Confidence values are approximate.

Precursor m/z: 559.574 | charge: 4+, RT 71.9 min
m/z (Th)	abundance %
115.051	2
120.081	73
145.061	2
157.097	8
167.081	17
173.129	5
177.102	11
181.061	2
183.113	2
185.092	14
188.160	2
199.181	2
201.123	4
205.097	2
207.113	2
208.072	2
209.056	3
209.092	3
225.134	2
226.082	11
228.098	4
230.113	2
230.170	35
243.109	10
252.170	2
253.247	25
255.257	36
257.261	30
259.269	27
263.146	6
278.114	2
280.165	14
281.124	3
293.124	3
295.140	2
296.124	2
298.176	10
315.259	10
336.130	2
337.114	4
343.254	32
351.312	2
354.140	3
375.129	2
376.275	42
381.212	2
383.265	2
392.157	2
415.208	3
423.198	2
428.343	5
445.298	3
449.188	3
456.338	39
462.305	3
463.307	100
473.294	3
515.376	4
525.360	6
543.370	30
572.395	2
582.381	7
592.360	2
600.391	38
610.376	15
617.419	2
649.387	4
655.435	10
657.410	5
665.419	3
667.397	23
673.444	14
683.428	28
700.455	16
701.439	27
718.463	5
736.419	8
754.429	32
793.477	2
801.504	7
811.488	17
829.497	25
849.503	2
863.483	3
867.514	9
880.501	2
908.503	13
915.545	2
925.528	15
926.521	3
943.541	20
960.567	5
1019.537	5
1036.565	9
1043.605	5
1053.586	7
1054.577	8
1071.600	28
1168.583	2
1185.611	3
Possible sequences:
- [+229.1629]-LLSGTQNQPSLLSGFSK[+229.1629] - 0.99
Mods: a TMT 6/10/11-plex tag on the N-terminus and a TMT 6/10/11-plex tag on K17
Intensity explained: 74%
Cleavages seen: 14 of 16
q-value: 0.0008
Termini: one end was not made by the enzyme
Annotated peaks: immonium F (120.081), internal SG (145.061), internal PS-CO (157.097), internal PS-H2O (167.081), internal LS-CO (173.129), internal GF-CO (177.102), internal LS-H2O (183.113), internal PS (185.092), internal LS (201.123), internal GF (205.097), internal TQ (230.113), cleaved tag (230.170), internal QN (243.109), internal PSL-H2O (280.165), internal PSL (298.176), a1 (315.259), b1 (343.254), y1 (376.275), a2 (428.343), y2-H2O (445.298), b2 (456.338), y2 (463.307), a3 (515.376), b3-H2O (525.360), b3 (543.370), a4 (572.395), b4-H2O (582.381), y3-H2O (592.360), b4 (600.391), y3 (610.376), y4-H2O (649.387), y4 (667.397), a5 (673.444), b5-H2O (683.428), b5 (701.439), y5-H2O (736.419), y5 (754.429), a6 (801.504), b6-H2O (811.488), b6 (829.497), y6-H2O (849.503), y6 (867.514), a7 (915.545), b7-H2O (925.528), b7-NH3 (926.521), b7 (943.541), a8 (1043.605), b8-H2O (1053.586), b8-NH3 (1054.577), b8 (1071.600)

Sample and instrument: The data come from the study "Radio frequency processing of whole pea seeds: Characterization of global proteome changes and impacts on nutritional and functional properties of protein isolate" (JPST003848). The sample was taken from Lathyrus oleraceus subsp. oleraceus. Recorded for this sample: material: seed protein isolate. The digesting enzyme was trypsin. Instrument | Q Exactive.